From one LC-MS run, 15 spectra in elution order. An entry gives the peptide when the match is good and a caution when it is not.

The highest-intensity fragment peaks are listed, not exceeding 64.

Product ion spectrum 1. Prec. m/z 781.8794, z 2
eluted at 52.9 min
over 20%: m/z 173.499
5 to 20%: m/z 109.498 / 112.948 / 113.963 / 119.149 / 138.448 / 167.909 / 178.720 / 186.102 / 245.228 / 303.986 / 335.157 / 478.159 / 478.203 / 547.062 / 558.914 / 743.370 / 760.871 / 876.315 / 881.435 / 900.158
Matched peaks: -
Candidate peptides: no reliable match
Measured neutral mass: 1561.744 Da

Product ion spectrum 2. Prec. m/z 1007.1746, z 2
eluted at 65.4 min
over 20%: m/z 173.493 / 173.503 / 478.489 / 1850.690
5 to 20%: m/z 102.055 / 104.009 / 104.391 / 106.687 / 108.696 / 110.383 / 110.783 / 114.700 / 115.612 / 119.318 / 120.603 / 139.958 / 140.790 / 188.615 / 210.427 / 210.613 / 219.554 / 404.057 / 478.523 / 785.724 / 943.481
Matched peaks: -
Candidate peptides: unidentified
Measured neutral mass: 2012.335 Da

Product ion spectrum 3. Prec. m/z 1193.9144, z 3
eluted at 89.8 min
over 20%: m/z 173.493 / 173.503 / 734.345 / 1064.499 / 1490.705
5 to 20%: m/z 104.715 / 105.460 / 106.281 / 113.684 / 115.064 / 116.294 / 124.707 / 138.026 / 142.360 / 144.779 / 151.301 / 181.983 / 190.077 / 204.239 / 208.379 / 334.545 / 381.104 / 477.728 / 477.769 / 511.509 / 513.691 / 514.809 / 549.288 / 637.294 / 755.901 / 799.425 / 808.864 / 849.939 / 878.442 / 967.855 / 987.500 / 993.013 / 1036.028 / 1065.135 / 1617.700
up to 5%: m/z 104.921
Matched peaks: -
Candidate peptides: unassigned
Measured neutral mass: 3578.721 Da

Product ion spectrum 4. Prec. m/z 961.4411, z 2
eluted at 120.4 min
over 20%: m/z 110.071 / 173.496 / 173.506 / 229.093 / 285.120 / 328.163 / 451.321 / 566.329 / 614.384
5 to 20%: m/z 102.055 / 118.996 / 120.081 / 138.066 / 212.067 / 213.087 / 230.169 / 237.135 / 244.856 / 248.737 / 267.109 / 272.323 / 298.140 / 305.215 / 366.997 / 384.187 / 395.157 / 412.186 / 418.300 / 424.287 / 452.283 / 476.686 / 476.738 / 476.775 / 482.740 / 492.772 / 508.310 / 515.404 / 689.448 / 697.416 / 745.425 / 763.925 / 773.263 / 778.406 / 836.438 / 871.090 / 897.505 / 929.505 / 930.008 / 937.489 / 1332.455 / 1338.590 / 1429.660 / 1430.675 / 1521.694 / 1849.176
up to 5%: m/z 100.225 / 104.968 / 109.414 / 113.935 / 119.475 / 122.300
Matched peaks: -
Candidate peptides: unknown
Measured neutral mass: 1920.868 Da

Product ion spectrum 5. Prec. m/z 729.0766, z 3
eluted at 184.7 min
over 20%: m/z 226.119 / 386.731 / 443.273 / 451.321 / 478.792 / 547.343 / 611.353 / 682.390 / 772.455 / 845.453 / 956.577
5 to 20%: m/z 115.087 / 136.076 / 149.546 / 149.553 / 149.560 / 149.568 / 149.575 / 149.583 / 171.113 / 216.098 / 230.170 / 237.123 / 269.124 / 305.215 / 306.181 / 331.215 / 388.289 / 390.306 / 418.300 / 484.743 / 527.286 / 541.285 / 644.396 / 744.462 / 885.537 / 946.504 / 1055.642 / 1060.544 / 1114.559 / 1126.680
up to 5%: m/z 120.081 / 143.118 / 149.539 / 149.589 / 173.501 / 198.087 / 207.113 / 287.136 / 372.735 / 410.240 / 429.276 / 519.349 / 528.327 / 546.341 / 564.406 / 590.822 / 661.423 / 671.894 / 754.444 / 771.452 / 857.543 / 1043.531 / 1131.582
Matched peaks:
772.455 b4
547.343 b2
451.321 y1
418.300 b1
305.215 tag ion
744.462 a4
644.396 b3
390.306 a1
754.444 b4-18
120.081 imm F
519.349 a2
564.406 y2
Candidate peptides:
1) [TMTpro]-IEPQFEEIAEMLK[TMTpro], toss-up
Measured neutral mass: 2184.208 Da

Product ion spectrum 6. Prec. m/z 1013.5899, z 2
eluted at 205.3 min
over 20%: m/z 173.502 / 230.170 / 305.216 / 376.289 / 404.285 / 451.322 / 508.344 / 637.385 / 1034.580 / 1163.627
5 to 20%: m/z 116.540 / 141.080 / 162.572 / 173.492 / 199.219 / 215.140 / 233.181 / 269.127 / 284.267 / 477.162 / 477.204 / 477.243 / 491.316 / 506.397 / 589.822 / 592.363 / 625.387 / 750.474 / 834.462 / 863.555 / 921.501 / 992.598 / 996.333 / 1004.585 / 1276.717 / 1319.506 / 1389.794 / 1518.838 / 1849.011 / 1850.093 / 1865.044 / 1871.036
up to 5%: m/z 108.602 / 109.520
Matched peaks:
404.285 b1
508.344 y2
305.216 tag ion
451.322 y1
376.289 a1
992.598 y6
750.474 y4
1276.717 b8
1518.838 b10
491.316 y2-17
1004.585 precursor-18(2+)
Candidate peptides:
1) [TMTpro]-VIIQEM[Oxidation]LEEIGK[TMTpro], toss-up
2) [TMTpro]-VIIQEM[Oxidation]LEIEGK[TMTpro], long shot
Measured neutral mass: 2025.165 Da

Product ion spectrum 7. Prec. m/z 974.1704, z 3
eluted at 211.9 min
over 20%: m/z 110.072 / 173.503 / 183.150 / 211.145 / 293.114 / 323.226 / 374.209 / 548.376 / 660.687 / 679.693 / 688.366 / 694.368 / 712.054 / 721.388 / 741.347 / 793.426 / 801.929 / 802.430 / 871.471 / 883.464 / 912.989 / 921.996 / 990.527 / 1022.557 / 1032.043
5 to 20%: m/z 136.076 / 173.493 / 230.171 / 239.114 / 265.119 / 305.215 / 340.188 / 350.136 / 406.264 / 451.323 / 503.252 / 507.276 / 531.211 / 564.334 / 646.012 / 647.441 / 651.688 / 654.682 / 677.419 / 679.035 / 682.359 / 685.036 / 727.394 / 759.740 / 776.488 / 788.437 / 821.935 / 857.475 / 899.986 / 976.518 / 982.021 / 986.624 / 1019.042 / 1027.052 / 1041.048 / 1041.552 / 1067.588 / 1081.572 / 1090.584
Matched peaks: -
Candidate peptides: no reliable match
Measured neutral mass: 2919.489 Da

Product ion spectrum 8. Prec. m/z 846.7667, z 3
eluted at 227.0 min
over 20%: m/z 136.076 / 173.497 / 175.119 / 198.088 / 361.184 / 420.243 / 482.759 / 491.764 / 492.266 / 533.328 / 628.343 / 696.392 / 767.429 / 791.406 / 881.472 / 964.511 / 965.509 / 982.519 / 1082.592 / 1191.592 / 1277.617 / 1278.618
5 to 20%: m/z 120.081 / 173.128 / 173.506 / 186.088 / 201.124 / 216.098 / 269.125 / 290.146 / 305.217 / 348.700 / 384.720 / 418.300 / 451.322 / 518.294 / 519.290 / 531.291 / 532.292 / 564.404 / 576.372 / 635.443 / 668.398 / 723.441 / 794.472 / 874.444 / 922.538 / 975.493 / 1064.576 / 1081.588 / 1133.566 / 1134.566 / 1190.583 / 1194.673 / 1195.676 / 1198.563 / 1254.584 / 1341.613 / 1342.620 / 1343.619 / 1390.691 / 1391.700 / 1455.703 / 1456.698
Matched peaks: -
Candidate peptides: not identified
Measured neutral mass: 2537.278 Da
Part of the spectrum fits: [TMTpro]-DLYANTVLSGGTTM[Oxidation]YPGIADR, 3+, precursor 845.76. Ions: y1 175.119, y2 290.146, y3 361.184, y5 531.291, b2 533.328, y6 628.343, b3 696.392, b4 767.429, y7 791.406, b5 881.472, b6 982.519, b7 1081.588, b8 1194.673, y12 1254.584, y13 1341.613

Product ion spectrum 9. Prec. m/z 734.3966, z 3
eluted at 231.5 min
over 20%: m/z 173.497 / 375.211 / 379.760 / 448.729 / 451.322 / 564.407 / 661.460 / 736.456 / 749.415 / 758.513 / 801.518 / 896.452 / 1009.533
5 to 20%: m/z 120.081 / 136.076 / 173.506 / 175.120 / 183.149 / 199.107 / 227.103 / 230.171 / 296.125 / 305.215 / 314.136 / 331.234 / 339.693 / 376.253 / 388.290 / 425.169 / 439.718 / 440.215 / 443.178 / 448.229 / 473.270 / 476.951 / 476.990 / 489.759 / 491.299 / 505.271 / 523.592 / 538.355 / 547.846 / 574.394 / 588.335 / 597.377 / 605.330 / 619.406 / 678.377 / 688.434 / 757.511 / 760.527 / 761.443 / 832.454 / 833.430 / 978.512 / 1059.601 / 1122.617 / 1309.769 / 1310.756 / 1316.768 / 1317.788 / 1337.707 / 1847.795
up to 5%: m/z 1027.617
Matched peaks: -
Candidate peptides: no peptide assigned
Measured neutral mass: 2200.168 Da

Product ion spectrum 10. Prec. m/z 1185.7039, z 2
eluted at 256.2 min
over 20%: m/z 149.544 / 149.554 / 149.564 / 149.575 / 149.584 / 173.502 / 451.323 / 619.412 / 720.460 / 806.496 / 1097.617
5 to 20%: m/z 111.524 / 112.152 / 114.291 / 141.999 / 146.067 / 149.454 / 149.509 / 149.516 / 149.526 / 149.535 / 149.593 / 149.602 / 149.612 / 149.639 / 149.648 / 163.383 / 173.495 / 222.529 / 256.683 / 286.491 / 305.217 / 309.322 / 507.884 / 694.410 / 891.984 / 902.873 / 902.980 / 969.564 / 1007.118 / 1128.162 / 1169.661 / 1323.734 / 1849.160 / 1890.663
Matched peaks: -
Candidate peptides: no confident match
Measured neutral mass: 2369.393 Da

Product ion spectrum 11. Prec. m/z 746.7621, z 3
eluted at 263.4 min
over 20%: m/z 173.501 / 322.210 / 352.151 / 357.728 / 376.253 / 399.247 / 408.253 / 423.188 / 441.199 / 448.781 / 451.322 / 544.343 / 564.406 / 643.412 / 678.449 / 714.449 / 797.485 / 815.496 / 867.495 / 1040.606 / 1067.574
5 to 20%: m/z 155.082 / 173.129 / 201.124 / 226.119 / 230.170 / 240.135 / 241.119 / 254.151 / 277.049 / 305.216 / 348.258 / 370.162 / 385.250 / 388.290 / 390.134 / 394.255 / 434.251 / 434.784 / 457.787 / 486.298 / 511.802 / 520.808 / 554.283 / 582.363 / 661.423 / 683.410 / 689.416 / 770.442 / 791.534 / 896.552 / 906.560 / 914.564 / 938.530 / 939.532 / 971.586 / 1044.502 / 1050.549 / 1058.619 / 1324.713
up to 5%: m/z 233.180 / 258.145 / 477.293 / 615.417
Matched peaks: -
Candidate peptides: none found
Measured neutral mass: 2237.264 Da

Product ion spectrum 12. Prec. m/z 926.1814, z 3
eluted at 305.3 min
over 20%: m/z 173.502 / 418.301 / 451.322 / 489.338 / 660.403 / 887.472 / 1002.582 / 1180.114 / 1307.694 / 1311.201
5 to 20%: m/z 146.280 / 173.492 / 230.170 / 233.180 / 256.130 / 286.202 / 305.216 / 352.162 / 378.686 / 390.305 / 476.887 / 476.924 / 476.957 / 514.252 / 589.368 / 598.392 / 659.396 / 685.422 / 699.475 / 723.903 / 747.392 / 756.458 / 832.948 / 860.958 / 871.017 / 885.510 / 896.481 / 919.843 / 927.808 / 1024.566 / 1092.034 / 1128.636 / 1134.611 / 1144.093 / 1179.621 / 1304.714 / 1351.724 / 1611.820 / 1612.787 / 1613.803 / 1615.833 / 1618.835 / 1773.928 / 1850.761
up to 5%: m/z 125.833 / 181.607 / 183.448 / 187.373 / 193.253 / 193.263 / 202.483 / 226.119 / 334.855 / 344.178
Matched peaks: -
Candidate peptides: no reliable match
Measured neutral mass: 2775.522 Da

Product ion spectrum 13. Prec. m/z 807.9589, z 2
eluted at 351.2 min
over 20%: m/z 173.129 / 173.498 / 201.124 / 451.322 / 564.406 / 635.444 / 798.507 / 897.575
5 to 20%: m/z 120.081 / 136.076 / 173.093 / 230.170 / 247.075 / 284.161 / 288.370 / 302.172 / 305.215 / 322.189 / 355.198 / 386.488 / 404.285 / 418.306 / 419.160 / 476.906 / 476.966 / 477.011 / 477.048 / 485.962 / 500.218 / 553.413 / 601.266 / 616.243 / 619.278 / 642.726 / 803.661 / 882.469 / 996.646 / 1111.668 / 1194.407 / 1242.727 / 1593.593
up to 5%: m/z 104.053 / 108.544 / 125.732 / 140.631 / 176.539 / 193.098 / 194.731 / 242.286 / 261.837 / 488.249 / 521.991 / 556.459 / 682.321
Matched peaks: -
Candidate peptides: unassigned
Measured neutral mass: 1613.903 Da

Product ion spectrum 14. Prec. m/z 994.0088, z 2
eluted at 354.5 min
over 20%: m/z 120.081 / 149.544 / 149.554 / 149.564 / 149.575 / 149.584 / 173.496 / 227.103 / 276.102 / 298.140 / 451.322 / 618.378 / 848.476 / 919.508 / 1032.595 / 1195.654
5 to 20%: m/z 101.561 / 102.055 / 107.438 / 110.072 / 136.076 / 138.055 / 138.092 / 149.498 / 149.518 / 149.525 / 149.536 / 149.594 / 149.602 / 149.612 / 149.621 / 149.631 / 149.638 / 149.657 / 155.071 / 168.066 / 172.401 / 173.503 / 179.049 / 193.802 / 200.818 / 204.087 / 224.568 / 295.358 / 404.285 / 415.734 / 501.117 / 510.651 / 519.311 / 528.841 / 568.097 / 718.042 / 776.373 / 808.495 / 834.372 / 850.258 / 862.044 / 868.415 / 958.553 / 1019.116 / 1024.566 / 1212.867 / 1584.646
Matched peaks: -
Candidate peptides: unassigned
Measured neutral mass: 1986.003 Da

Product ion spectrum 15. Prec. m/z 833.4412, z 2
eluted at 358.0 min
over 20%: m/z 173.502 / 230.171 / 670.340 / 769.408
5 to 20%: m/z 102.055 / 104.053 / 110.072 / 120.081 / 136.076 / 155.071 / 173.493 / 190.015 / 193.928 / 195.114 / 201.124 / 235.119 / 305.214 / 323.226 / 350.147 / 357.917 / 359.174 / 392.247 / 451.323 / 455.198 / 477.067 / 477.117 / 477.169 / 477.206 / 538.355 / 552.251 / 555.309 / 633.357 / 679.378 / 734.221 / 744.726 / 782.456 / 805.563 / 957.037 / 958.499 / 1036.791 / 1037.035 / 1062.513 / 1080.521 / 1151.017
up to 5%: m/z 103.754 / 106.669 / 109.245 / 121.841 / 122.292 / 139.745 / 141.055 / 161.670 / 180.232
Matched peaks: -
Candidate peptides: none found
Measured neutral mass: 1664.868 Da

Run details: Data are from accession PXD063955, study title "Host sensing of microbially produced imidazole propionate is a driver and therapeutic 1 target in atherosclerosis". The analysed material came from Mus musculus. Proteolysis: trypsin. For these measurements the instrument was Orbitrap Fusion and fragmentation was done by HCD.